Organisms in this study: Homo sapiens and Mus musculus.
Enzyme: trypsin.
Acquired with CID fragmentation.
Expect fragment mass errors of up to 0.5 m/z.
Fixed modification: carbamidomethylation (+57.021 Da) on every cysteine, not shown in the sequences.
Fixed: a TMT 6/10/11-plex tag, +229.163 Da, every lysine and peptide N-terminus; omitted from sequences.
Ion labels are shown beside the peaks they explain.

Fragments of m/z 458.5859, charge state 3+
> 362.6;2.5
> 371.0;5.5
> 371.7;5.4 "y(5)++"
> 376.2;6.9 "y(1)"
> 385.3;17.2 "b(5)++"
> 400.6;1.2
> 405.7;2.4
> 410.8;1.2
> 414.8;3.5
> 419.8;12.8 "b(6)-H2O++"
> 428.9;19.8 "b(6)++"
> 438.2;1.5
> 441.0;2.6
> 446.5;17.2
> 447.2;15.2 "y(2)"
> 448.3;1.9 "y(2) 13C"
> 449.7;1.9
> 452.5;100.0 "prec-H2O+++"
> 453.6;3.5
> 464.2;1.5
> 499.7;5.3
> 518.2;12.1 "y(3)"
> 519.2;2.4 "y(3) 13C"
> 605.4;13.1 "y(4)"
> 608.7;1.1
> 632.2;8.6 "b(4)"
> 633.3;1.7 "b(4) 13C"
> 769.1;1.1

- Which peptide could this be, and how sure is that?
  EGTDHSAAK
Confidence: confident, 99%

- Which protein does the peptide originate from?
  Metabotropic glycine receptor (Gpr158, Q8C419, Mus musculus), residues 775 to 783.

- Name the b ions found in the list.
  b4, b5 and b6.